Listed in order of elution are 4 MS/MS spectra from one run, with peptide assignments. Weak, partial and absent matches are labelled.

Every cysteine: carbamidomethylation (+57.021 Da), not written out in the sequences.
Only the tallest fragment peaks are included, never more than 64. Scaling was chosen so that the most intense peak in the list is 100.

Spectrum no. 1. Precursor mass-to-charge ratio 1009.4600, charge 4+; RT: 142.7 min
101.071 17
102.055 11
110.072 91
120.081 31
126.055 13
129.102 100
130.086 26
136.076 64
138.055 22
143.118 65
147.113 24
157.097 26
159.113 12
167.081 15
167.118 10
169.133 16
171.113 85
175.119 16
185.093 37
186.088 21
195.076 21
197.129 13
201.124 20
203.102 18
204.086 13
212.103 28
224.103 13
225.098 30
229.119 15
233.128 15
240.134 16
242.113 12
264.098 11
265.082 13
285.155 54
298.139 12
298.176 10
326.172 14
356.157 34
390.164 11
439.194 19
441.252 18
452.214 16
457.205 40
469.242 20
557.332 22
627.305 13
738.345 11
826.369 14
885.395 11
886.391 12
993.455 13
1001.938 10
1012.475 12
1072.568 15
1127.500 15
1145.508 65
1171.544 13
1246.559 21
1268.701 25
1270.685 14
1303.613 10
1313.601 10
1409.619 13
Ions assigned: 101.071 [imm. Q], 102.055 [imm. E], 110.072 [imm. H], 136.076 [imm. Y], 143.118 [a2], 157.097 [int(PS-CO)], 167.081 [int(PS-H2O)], 171.113 [b2], 185.093 [int(PS)], 186.088 [int(AN)], 201.124 [int(N(deam)L-CO)], 212.103 [int(NP)], 224.103 [int(PSG-H2O)], 225.098 [int(HS)], 229.119 [int(N(deam)L)], 242.113 [int(PSG)], 285.155 [b3], 356.157 [int(NPSG)], 390.164 [int(PYE)], 439.194 [y4-H2O], 452.214 [b5-NH3], 457.205 [y4], 469.242 [b5], 627.305 [y6], 738.345 [y7-H2O], 885.395 [y8], 886.391 [y8 iso1], 1127.500 [y10-H2O], 1145.508 [y10], 1246.559 [y11], 1313.601 [b24^2], 1409.619 [y12]
Leading candidate: VANPSGN(deam)LTETYVQDRGDGMYKVEYTPYEEGLHSVD
Probability correct: 50%
Alternatives: VANPSGNLTETYVQ(deam)DRGDGMYKVEYTPYEEGLHSVD (confidence 30%); VANPSGNLTETYVQDRGDGMYKVEYTPYEEGLHSVD with an M+1 precursor (confidence 10%)
Protein: Filamin-A (FLNA, P21333); Location: 1297-1332; Organism: Homo sapiens

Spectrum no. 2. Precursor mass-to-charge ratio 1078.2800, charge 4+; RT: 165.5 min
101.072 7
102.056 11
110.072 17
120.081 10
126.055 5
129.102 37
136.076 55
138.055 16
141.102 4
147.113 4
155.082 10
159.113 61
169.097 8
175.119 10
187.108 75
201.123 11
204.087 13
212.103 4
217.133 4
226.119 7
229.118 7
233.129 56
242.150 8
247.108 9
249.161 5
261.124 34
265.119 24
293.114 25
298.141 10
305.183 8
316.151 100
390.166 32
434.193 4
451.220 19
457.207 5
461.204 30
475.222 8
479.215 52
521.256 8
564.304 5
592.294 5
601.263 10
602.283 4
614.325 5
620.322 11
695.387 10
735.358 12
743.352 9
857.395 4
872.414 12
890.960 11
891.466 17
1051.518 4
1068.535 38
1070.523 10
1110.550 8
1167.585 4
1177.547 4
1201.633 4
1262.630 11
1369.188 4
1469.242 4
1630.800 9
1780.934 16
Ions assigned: 102.056 [imm. E], 110.072 [imm. H], 120.081 [imm. F], 129.102 [y1-H2O], 136.076 [imm. Y], 147.113 [y1], 155.082 [int(PG)], 159.113 [a2], 169.097 [b2-H2O], 187.108 [b2], 201.123 [int(SL)], 229.118 [int(VE)], 233.129 [int(PY-CO)], 247.108 [int(TY-H2O)], 261.124 [int(PY)], 265.119 [int(TY)], 293.114 [int(EY)], 298.141 [b3-H2O], 305.183 [y3], 316.151 [b3], 390.166 [int(PYE)], 451.220 [a4], 461.204 [b4-H2O], 479.215 [b4], 521.256 [y5], 564.304 [a5], 592.294 [b5], 620.322 [y6], 735.358 [y7], 872.414 [y8], 890.960 [y17^2], 891.466 [y17^2 iso1], 1051.518 [y10-NH3], 1068.535 [y10], 1110.550 [y32^3], 1262.630 [y24^2], 1369.188 [y26^2], 1469.242 [y28^2], 1780.934 [y17]
Leading candidate: SVEYIPYEAGTYSLNVTYGGHQ(deam)VPGSPFKVPVHDVTDASK
Probability correct: 70%
Alternatives: SVEYIPYEAGTYSLN(deam)VTYGGHQVPGSPFKVPVHDVTDASK (confidence 15%)
The peaks do not settle the modification site.
Protein: Filamin-A (FLNA, P21333); Location: 1411-1450; Organism: Homo sapiens

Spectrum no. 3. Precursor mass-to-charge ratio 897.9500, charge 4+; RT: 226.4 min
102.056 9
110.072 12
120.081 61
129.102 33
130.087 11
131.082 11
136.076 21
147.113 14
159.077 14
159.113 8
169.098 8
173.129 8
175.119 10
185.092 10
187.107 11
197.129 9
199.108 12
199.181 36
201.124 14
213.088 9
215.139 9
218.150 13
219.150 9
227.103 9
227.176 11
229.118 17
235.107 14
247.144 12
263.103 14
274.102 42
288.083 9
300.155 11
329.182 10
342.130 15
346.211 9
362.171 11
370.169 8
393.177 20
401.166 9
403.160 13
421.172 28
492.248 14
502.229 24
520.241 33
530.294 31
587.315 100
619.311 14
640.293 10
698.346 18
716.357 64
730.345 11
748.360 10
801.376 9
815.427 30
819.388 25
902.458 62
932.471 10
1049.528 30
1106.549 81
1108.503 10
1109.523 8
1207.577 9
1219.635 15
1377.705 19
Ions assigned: 102.056 [imm. E], 120.081 [imm. F], 129.102 [y1-H2O], 130.087 [y1-NH3], 131.082 [int(SA-CO)], 147.113 [y1], 159.077 [int(SA)], 159.113 [int(SV-CO)], 169.098 [int(SV-H2O)], 185.092 [int(PS)], 187.107 [int(SV)], 197.129 [int(TL-H2O)], 201.124 [y2-NH3], 215.139 [int(TL)], 218.150 [y2], 219.150 [int(FV-CO)], 229.118 [int(VE)], 235.107 [int(FS)], 247.144 [int(FV)], 263.103 [int(DF)], 274.102 [int(SAD)], 288.083 [int(GDD)], 300.155 [int(GLE)], 329.182 [y3-NH3], 346.211 [y3], 362.171 [int(DFV)], 370.169 [int(GPSQ)], 401.166 [int(IGDD)], 421.172 [int(SADF)], 530.294 [y5], 587.315 [y6], 698.346 [y7-H2O], 716.357 [y7], 815.427 [y8], 902.458 [y9], 1049.528 [y10], 1106.549 [y11], 1219.635 [y12], 1377.705 [y14]
Leading candidate: PGLEGGVVGKSADFVVEAIGDDVGTLGFSVEGPSQAK
Probability correct: 90%
Alternatives: none
Theoretical neutral mass: 3587.7995 Da; Cleavages seen: 12 of 36; Protein: Filamin-A (FLNA, P21333); Location: 584-620; Organism: Homo sapiens

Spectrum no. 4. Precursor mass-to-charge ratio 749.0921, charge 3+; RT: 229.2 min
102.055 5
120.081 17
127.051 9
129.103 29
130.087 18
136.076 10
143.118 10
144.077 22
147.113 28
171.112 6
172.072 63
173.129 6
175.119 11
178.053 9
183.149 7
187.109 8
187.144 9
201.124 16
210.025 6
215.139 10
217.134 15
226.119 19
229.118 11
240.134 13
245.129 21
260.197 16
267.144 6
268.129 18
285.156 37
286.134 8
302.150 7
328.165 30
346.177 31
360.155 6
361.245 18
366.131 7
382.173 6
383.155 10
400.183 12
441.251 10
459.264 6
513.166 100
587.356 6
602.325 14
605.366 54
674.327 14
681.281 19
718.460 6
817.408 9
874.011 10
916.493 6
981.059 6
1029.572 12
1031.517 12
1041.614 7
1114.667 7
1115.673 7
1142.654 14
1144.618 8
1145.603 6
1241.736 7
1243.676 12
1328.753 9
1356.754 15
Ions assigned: 120.081 [imm. F], 129.103 [y1-H2O], 130.087 [y1-NH3], 144.077 [a2], 147.113 [y1], 172.072 [b2], 260.197 [y2], 267.144 [b3-H2O], 268.129 [b3-NH3], 285.156 [b3], 328.165 [int(PFT-H2O)], 346.177 [int(PFT)], 360.155 [int(PFD)], 361.245 [y3], 382.173 [b4-H2O], 383.155 [b4-NH3], 400.183 [b4], 459.264 [int(IPFT)], 587.356 [y5-H2O], 605.366 [y5], 874.011 [y15^2], 981.059 [y17^2]
Leading candidate: NGLDVTSLRPFDLVIPFTIK
Probability correct: 90%
Alternatives: none
Theoretical neutral mass: 2244.2518 Da; Cleavages seen: 8 of 19; Protein: Filamin-A (FLNA, P21333); Location: 1781-1800; Organism: Homo sapiens

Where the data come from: Species of origin: Homo sapiens. Sample details: material: peripheral blood mononuclear cells; treatment: inflammatory stimulation plus dexamethasone; extract: nuclear proteins; method: Q Exactive LC-MS/MS. Fragmentation mode: HCD.